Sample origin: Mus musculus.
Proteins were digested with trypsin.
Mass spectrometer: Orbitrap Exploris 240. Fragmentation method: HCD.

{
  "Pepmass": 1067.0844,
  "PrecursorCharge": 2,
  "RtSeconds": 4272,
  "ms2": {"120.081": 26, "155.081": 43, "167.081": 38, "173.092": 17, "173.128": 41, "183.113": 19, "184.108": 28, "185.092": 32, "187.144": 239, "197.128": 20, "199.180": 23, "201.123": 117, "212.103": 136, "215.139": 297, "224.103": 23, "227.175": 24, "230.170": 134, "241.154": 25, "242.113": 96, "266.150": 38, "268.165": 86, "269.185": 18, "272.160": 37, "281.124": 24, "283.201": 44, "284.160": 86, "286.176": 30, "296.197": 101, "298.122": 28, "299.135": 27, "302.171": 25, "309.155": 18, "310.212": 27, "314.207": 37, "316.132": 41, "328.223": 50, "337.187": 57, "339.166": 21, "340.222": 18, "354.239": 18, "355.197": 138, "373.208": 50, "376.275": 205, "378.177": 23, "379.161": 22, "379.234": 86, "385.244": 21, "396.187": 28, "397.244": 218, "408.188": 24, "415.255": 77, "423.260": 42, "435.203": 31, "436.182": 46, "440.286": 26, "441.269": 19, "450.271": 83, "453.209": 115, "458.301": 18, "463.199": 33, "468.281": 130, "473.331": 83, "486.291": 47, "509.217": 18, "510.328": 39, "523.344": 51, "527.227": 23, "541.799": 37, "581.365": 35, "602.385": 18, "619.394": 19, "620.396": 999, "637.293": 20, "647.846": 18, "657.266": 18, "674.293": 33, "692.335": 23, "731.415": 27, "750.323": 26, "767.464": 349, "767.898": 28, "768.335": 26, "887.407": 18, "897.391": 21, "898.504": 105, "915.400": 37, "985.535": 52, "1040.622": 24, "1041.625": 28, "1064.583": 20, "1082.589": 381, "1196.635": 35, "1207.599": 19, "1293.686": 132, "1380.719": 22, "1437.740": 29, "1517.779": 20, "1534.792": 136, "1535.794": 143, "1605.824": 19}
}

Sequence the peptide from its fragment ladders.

Neutral mass 2132.154 Da (precursor m/z 1067.0844, 2+).

Here is the y series, read from the C-terminus and starting from water plus a proton (19.018):
y1 376.275: +357.257 = K(+229.16)
y2 523.344: +147.069 = F
y3 620.396: +97.052 = P
y4 767.464: +147.068 = F
y5 898.504: +131.040 = M
y6 985.535: +87.031 = S
y7 1082.589: +97.054 = P
y8 1196.635: +114.046 = N
y9 1293.686: +97.051 = P
y10 1380.719: +87.033 = S
y11 1437.740: +57.021 = G
y12 1534.792: +97.052 = P
y13 1605.824: +71.032 = A
MH+ minus the last y ion: 527.34 = an unassigned stretch

Beginning at a proton (1.007), read the b ions from the N-terminus:
b2 215.139: +214.132 = tentatively L/I + T, order unknown
b3 328.223: +113.084 = L/I
b4 415.255: +87.032 = S

Between the cleavages of b 415.255 and y 1605.824, by the precursor mass: 113.09 = L/I

These singly charged ions give only part of the sequence: [214.132]LSLAPGSPNPSMFPFK[TMT6plex]. Each L may be isoleucine.

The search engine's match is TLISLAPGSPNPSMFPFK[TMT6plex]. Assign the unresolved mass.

TL accounts for the 214.132 gap (calc. 214.132).
The peptide's calculated mass is 2132.154 Da.

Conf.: 0.99
Annotated peaks:
  120.08 imm F
  155.08 internal PG
  167.08 internal SP-18
  173.13 internal IS-28
  183.11 internal IS-18
  184.11 internal PN-28
  185.09 internal SP
  187.14 a2
  197.13 b2-18
  199.18 internal LI-28
  201.12 internal IS
  212.10 internal PN
  215.14 b2
  224.10 internal PGS-18
  227.18 internal LI
  230.17 cleaved tag
  242.11 internal PGS
  272.16 internal SLA
  281.12 internal SPN-18
  296.20 internal LIS-18
  298.12 internal PSM-18
  299.14 internal SPN
  309.16 internal PNP
  310.21 b3-18
  314.21 internal LIS
  316.13 internal PSM
  328.22 b3
  339.17 internal PGSP
  376.28 y1
  385.24 internal ISLA
  396.19 internal SPNP
  397.24 b4-18
  415.26 b4
  453.21 internal PGSPN
  463.20 internal PSMF
  510.33 b5-18
  523.34 y2
  527.23 internal PNPSM
  581.37 b6-18
  602.39 y3-18
  620.40 y3
  674.29 internal PNPSMF
  767.46 y4
  767.90 y12^2
  898.50 y5
  985.54 y6
  1064.58 y7-18
  1082.59 y7
  1196.64 y8
  1293.69 y9
  1380.72 y10
  1437.74 y11
  1534.79 y12
  1535.79 y12 isotope
  1605.82 y13